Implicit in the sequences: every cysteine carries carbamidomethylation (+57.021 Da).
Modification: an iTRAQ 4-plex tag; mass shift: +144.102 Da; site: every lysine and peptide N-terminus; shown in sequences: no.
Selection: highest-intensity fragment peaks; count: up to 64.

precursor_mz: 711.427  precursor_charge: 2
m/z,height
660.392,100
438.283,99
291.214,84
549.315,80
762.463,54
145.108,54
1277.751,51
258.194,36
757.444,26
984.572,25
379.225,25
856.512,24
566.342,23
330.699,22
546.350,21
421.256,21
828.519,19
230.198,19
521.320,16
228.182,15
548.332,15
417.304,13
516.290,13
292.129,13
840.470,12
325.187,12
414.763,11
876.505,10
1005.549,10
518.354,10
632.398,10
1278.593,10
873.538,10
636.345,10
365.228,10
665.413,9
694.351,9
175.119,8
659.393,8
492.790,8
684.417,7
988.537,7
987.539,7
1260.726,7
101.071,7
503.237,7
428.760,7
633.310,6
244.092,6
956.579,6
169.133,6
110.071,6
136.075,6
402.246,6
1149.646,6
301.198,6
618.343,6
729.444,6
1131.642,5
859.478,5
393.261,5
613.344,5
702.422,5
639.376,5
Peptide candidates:
#1 KENPVQFK	99%
Mods: only the fixed ones; Formula: C57[13C]9H108N15[15N]3O16; Calculated mass: 1420.8404 Da; Bonds covered: 7 of 7; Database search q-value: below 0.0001; From protein: Ezrin (Ezr, P26040); Protein positions: 72-79; Taxon: Mus musculus; Neutral mass: 1420.839 Da; Residues the ladder does not order: none
Peak labels: 101.071 [immonium Q] | 145.108 [whole tag] | 244.092 [int EN] | 291.214 [y1] | 325.187 [int PVQ] | 379.225 [b4(2+)] | 417.304 [b1] | 421.256 [y2-NH3] | 428.760 [b5(2+)] | 438.283 [y2] | 492.790 [b6(2+)] | 518.354 [a2] | 546.350 [b2] | 548.332 [y3-H2O] | 549.315 [y3-NH3] | 566.342 [y3] | 632.398 [a3] | 660.392 [b3] | 665.413 [y4] | 702.422 [prec-H2O(2+)] | 757.444 [b4] | 762.463 [y5] | 828.519 [a5] | 856.512 [b5] | 859.478 [y6-NH3] | 876.505 [y6] | 956.579 [a6] | 984.572 [b6] | 987.539 [y7-H2O] | 988.537 [y7-H2O iso1] | 1005.549 [y7] | 1131.642 [b7]

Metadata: Biological source: Mus musculus. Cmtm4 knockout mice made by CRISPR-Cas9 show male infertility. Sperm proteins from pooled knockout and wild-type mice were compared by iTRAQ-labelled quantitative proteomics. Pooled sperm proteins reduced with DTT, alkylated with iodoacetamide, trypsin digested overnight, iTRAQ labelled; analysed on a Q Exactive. Recorded for this sample: material: sperm; itraq mix: Cmtm4 knockout and wild type. Digestion was done with trypsin. The measurements were made on Q Exactive.